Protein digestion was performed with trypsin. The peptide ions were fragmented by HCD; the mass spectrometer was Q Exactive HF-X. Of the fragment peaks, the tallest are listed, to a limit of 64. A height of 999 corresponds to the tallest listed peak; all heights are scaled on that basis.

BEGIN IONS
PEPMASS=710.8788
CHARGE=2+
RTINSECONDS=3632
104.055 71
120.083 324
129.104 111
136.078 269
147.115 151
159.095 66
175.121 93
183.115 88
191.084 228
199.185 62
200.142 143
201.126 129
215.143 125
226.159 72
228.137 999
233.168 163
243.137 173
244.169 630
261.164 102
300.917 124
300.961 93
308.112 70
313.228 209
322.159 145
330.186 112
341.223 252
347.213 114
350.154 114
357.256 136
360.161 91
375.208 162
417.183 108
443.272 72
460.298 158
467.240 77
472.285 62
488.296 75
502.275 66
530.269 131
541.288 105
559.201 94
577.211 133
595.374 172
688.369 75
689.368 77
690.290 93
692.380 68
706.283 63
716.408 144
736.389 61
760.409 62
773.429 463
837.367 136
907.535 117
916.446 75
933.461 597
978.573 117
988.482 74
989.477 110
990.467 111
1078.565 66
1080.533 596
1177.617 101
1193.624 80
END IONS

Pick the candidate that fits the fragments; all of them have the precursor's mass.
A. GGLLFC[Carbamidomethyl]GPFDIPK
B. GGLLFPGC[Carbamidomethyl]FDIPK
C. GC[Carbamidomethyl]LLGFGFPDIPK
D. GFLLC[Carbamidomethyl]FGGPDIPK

Answer: A

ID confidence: 99%
Marked peaks: 228.137 = b3+, 244.169 = y2+, 933.461 = y8+, 1080.533 = y9+, 773.429 = y7+, 120.083 = immonium F, 341.223 = b4+, 313.228 = a4+, 233.168 = LF-CO internal, 460.298 = a5+, 147.115 = y1+, 716.408 = y6+, 200.142 = a3+, 357.256 = y3+, 129.104 = y1-H2O+, 417.183 = GPFD internal, 261.164 = LF internal, 360.161 = PFD internal, 1193.624 = y10+, 467.240 = y8++, 488.296 = b5+, 226.159 = y2-H2O+, 308.112 = FC[Carbamidomethyl] internal, 472.285 = y4+